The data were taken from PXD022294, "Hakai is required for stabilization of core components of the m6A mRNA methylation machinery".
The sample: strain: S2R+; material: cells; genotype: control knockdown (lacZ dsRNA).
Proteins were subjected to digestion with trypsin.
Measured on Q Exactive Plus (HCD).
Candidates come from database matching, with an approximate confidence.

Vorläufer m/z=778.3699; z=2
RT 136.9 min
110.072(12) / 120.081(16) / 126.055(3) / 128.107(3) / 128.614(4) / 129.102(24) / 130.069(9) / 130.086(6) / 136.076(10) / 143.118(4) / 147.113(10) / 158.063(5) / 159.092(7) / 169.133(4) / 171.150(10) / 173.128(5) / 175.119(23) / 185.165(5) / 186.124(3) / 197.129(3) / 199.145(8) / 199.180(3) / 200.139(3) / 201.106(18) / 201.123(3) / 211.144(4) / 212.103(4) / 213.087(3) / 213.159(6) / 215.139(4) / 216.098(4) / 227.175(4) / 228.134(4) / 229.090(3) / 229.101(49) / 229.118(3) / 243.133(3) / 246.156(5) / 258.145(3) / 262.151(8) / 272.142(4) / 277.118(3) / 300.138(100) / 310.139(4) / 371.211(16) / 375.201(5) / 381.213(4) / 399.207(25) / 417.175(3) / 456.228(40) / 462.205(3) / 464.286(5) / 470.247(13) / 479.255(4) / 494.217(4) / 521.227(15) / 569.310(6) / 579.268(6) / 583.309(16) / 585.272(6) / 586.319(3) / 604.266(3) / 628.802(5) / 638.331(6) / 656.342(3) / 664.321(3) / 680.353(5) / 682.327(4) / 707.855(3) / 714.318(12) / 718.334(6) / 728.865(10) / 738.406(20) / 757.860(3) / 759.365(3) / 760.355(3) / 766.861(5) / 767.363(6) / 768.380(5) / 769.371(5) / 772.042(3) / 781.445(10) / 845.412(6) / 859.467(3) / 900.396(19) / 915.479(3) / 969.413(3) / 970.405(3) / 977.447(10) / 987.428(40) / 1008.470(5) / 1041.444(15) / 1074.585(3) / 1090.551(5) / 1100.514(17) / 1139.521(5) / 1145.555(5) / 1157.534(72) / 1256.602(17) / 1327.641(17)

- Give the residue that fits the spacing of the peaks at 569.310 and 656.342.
  The gap amounts to 87.032; the matching residue is serine (S) at residue mass 87.032.

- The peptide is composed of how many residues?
  The peptide has 14 residues.

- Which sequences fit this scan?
  1. [Delta:H(2)C(2)]-MAAVGLSWEDAHSR | probable

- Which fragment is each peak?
  110.072 is immonium H; 130.069 is a1+; 158.063 is b1+; 159.092 is immonium W; 173.128 is int. LS-CO; 175.119 is y1+; 201.106 is a2+; 201.123 is int. LS; 228.134 is int. AVG; 229.101 is b2+; 258.145 is int. GLS; 262.151 is y2+; 272.142 is a3+; 300.138 is b3+; 371.211 is a4+; 399.207 is b4+; 456.228 is b5+; 470.247 is y4+; 494.217 is y8++; 569.310 is b6+; 579.268 is y10++; 585.272 is y5+; 628.802 is y11++; 638.331 is b7-H2O+; 656.342 is b7+; 664.321 is y12++; 714.318 is y6+; 769.371 is prec-H2O++; 900.396 is y7+; 969.413 is y8-H2O+; 970.405 is y8-NH3+; 987.428 is y8+; 1100.514 is y9+; 1139.521 is b11-H2O+; 1157.534 is b11+; 1256.602 is y11+; 1327.641 is y12+